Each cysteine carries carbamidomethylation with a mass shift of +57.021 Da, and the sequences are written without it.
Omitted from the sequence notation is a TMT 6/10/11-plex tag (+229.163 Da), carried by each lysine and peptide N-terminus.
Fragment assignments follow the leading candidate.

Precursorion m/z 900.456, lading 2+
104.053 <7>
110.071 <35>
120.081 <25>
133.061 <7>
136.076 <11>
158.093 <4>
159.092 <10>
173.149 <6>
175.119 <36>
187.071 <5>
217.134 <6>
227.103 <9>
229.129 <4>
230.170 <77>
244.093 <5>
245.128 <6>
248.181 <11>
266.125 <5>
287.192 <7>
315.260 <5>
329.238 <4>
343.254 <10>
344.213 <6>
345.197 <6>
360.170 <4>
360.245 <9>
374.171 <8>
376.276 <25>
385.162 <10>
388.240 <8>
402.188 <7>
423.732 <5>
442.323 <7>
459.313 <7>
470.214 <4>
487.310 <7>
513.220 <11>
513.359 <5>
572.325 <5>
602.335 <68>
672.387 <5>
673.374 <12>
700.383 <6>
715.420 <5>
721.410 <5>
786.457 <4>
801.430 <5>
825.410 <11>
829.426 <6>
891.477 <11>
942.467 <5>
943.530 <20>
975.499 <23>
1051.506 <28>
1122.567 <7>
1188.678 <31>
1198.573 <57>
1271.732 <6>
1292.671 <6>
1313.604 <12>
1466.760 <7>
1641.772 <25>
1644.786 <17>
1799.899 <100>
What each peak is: 104.053 [imm M], 120.081 [imm F], 158.093 [y1-NH3], 175.119 [y1], 229.129 [y2-NH3], 230.170 [whole tag], 287.192 [b1], 360.170 [y3-NH3], 360.245 [a2], 374.171 [int. FPE], 388.240 [b2], 459.313 [a3], 487.310 [b3], 602.335 [b4], 825.410 [y7], 975.499 [b7], 1051.506 [y9], 1122.567 [b8], 1198.573 [y10], 1292.671 [b10], 1313.604 [y11], 1799.899 [precursor]
Peptide: GTVDFPEFLGMMAR
ID confidence: 0.99
Alternative assignments: none
Cleavages seen: 9 of 13
Protein match: Calmodulin-like protein 3 (CALML3, P27482)
Position in protein: 62-75
Protein's organism: Homo sapiens
Neutral mass: 1798.897 Da
Order not fixed by the main ion series: P6-E7, L9-G10, M11-A13

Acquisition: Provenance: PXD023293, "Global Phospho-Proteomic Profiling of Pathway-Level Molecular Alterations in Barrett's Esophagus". The sample is from Homo sapiens. Conditions of this sample: material: esophageal biopsy; multiplexed: Barrett's esophagus, paired adjacent normal and non-Barrett's control biopsies. Peptides were generated by digestion with trypsin. The mass spectrometer was Q Exactive HF-X. Note that fragments of known charge are reported as if singly charged.